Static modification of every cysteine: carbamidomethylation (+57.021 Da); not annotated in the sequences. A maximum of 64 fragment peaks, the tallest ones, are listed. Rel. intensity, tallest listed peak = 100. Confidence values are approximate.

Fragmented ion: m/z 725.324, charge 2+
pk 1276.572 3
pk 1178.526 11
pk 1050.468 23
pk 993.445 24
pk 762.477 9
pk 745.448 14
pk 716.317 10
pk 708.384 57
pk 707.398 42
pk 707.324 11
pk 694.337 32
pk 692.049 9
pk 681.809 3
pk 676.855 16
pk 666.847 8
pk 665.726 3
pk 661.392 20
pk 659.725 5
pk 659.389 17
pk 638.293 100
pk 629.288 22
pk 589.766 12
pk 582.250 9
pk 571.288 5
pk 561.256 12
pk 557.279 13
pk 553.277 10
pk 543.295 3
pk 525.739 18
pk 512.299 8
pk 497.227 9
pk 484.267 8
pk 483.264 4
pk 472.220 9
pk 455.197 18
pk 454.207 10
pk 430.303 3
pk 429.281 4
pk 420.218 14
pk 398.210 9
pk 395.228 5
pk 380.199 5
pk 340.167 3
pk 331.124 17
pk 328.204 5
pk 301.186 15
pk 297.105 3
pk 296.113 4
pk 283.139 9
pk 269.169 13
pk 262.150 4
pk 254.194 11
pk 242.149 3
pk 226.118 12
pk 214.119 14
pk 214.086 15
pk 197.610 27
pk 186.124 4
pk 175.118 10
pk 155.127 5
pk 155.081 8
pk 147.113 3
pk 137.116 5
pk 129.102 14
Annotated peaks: 175.118 -> y1; 262.150 -> y2; 420.218 -> y4; 557.279 -> y5; 694.337 -> y6; 993.445 -> y9; 497.227 -> y9²⁺; 1050.468 -> y10; 525.739 -> y10²⁺; 561.256 -> y11²⁺; 1178.526 -> y12; 589.766 -> y12²⁺; 638.293 -> y13²⁺; 681.809 -> y14²⁺; 629.288 -> y13-H2O²⁺; 716.317 -> prec-H2O²⁺; 226.118 -> int. PGA; 283.139 -> int. PGAG
Proposed peptide: SSPGAGPSDHHSASR, 99%
PTMs: none
Theoretical neutral mass: 1448.6393 Da
Explained intensity: 41%
Species: Homo sapiens
Measured neutral mass: 1448.633 Da
Order not shown by the fragments: P7-D9, S12-A13

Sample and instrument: The material is from Homo sapiens. Sample conditions: strain: HEK293; material: cells; extract: total proteome; method: SILAC labelling; fraction: 07. The proteins were cleaved with trypsin. The fragmentation method was HCD.